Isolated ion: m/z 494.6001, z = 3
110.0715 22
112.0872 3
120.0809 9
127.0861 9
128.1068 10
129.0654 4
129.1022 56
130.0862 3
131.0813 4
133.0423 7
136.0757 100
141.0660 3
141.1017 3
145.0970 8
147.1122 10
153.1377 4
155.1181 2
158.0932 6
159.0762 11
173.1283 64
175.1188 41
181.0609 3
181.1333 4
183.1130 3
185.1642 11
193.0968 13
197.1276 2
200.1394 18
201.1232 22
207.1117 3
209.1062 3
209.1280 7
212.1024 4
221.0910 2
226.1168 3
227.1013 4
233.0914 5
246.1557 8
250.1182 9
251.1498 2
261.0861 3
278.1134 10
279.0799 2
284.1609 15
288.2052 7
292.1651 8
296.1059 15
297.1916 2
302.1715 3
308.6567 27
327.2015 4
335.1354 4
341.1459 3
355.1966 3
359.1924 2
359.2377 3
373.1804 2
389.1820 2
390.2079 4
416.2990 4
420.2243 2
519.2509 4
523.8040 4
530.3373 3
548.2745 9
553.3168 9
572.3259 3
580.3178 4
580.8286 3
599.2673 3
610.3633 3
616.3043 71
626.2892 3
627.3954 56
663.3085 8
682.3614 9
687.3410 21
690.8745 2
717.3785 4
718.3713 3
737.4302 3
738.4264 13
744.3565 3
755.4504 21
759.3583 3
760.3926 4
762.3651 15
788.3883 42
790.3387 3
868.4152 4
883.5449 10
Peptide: TGYNYKQPNLKR [0.99]
Mods: none | Chemical formula: C66H104N20O19 | Calculated monoisotopic mass: 1480.7787 Da | Precursor mass error: -0.1 ppm | Explained intensity: 33% | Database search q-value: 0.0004 | Source protein: Class II aldolase/adducin N-terminal domain-containing protein (DPMN_165753, A0A9D4ITJ5) | Location: 219-230 | Measured neutral mass: 1480.778 Da | Order not shown by the fragments: L10-K11
Peak identities: {"112.0872": "immonium R-NH3", "131.0813": "a2", "136.0757": "immonium Y", "141.0660": "b2-H2O", "158.0932": "y1-NH3", "159.0762": "b2", "175.1188": "y1", "200.1394": "y3-NH3^2", "335.1354": "int. GYN", "416.2990": "y3", "420.2243": "int. YKQ", "523.8040": "y8^2", "530.3373": "y4", "572.3259": "y9-NH3^2", "580.8286": "y9^2", "610.3633": "y5-NH3", "627.3954": "y5", "682.3614": "y11-NH3^2", "690.8745": "y11^2", "738.4264": "y6-NH3", "755.4504": "y6", "883.5449": "y7"}

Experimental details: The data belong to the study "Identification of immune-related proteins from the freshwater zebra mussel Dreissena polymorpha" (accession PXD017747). Sampled organism(s): Dreissena polymorpha. Protein cleavage by trypsin. MS used: Q Exactive HF.